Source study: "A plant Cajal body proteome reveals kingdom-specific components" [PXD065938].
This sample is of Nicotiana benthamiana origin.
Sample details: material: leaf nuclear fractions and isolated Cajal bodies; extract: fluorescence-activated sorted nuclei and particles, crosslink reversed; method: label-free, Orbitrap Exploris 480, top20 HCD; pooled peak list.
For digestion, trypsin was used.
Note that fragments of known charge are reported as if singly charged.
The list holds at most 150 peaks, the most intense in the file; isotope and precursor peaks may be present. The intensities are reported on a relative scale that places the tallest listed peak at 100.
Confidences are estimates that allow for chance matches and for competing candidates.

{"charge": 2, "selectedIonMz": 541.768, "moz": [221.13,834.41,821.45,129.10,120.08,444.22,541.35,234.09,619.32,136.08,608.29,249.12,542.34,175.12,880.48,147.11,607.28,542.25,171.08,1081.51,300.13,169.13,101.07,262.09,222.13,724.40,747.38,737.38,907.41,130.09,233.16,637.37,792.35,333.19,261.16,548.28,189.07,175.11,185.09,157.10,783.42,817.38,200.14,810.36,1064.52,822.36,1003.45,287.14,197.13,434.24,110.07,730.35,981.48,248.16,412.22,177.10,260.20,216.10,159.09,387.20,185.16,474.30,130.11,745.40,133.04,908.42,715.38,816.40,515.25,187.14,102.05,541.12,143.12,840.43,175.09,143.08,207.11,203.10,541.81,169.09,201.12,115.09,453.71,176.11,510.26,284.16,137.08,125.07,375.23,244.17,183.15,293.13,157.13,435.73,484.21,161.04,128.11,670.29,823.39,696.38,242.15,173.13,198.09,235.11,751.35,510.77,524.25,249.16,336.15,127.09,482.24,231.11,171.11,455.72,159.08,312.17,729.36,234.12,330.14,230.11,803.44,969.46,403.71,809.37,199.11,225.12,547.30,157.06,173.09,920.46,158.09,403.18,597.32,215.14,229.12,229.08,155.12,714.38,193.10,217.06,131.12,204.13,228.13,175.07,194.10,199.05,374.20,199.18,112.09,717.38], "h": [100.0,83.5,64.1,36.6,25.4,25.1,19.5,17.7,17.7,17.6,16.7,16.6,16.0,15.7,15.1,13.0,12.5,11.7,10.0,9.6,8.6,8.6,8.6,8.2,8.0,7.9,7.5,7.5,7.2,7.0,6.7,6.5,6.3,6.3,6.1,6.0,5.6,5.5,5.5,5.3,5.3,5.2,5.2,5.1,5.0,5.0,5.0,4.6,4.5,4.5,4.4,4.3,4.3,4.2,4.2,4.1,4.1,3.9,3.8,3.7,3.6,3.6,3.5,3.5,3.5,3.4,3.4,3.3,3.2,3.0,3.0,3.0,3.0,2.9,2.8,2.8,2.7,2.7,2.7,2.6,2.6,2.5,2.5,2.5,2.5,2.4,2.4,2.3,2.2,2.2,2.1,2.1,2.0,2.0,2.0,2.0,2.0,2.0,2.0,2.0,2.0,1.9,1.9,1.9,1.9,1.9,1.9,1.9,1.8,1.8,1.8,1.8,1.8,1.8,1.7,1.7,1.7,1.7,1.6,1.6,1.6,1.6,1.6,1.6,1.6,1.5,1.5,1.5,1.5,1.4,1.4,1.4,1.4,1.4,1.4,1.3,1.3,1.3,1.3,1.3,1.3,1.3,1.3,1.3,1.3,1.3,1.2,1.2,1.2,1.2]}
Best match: TFSQANTWK (confident, 99%)
Formula: C49H71N13O15
Matched intensity: 39%
Bond coverage: 8 of 8
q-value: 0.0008
Observed mass: 1081.521 Da
Residues whose order the peaks leave open: none
Annotated peaks:
y1+: 147.11
y2+: 333.19
y3+: 434.24
y4+: 548.28
y5+: 619.32
y6+: 747.38
y7+: 834.41
y8+: 981.48
b2+: 249.12
b3+: 336.15
y1-H2O+: 129.10
y1-NH3+: 130.09
y6-H2O+: 729.36
y6-NH3+: 730.35
y7-H2O+: 816.40
y7-NH3+: 817.38
y8-H2O++: 482.24
b2-H2O+: 231.11
a2+: 221.13
internal SQA: 287.14
imm(Q): 101.07
imm(F): 120.08
imm(W): 159.09
y1-H2O+ isotope: 130.11
a2+ isotope: 222.13